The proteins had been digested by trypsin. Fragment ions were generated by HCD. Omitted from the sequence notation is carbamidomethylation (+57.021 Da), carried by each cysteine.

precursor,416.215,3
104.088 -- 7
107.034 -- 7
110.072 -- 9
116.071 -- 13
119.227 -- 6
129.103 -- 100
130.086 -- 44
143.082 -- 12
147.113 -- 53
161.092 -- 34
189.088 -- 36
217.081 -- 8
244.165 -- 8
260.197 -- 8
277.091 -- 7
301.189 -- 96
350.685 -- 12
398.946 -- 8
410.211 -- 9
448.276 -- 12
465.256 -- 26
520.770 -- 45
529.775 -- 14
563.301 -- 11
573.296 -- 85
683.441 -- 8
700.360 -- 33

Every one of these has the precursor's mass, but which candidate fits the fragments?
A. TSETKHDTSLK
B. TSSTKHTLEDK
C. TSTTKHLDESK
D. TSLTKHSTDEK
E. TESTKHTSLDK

(A)
b and y ion matches: 10 for A, 4 for B, 4 for C, 4 for D and 6 for E.

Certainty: 0.99
Peak labels:
147.113  y1
260.197  y2
448.276  y4
563.301  y5
700.360  y6
350.685  y6^2
465.256  y8^2
529.775  y9^2
573.296  y10^2
189.088  b2
129.103  y1-H2O
130.086  y1-NH3
520.770  y9-H2O^2
161.092  a2
410.211  p-H2O^3
217.081  internal SE
110.072  imm(H)